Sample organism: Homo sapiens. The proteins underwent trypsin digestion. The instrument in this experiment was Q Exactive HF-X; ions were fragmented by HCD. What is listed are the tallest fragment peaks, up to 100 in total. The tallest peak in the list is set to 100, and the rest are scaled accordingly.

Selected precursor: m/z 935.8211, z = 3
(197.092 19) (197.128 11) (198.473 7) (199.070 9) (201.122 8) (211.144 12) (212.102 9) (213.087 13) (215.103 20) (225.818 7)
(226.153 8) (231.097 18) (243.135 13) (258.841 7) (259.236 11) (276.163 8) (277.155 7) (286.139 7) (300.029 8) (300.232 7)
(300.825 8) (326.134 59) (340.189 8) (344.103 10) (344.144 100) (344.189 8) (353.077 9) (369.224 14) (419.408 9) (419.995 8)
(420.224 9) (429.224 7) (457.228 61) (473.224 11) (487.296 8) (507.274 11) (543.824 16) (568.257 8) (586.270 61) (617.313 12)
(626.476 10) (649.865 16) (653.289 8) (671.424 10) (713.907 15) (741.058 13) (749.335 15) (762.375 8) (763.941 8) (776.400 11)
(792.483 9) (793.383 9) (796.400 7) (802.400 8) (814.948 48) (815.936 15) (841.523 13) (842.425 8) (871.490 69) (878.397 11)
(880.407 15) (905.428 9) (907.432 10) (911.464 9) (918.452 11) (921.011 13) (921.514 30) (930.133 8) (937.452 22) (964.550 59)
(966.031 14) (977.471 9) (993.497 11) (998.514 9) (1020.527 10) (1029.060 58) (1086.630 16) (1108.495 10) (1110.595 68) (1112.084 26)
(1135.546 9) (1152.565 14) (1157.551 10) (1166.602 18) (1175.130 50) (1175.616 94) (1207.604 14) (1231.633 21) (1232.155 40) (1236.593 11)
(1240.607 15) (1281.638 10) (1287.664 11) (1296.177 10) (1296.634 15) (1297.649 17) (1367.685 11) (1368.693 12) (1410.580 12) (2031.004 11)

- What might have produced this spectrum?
  [Acetyl]-ATELEYESVLCVKPDVSVYRIPPR
Reliability: 0.99

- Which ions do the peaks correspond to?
  y3 +PPR (369.224) | y9 (1086.630) | y9++ (543.824) | y11++ +PD (649.865) | y12++ +K (713.907) | y14++ +CV (814.948) | y15++ +L (871.490) | y17++ +SV (964.550) | y18++ +E (1029.060) | y19++ +Y (1110.595) | y22++ +ELE (1296.177) | b2 +[Acetyl]-AT (215.103) | b3 +E (344.144) | b4 +L (457.228) | b5 +E (586.270) | b6 +Y (749.335) | y20-NH3++ (1166.602) | y22-NH3++ (1287.664) | b2-H2O (197.092) | b3-H2O (326.134) | b5-H2O (568.257) | int(IP) (211.144) | int(PD) (213.087) | int(KP) (226.153) | int(TE) (231.097) | int(EL) (243.135) | int(TELE) (473.224)

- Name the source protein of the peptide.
  Adaptin ear-binding coat-associated protein 1 (NECAP1, Q8NC96), residues 2 to 25.